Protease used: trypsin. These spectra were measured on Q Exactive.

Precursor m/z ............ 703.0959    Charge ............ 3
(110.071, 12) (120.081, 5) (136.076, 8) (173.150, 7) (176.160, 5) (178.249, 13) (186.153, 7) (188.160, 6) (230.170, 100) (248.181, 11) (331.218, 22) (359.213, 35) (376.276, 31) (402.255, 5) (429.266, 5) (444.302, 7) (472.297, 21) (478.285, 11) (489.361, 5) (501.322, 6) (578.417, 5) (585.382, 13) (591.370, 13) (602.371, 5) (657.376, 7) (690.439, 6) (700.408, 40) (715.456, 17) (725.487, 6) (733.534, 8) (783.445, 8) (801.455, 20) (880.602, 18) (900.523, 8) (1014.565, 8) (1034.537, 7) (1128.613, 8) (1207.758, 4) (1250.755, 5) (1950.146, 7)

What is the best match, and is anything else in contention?
(+229.16)-ELLDTVNNVFK(+229.16)K(+229.16)
Probability correct: 0.99
Could also be: none

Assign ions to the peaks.
imm(F) at 120.081; cleaved tag at 230.170; a1 at 331.218; b1 at 359.213; y1 at 376.276; a2 at 444.302; b2 at 472.297; b3 at 585.382; b4 at 700.408; y2 at 733.534; b5-H2O at 783.445; b5 at 801.455; y3 at 880.602; b6 at 900.523; b7 at 1014.565; b8 at 1128.613; y6 at 1207.758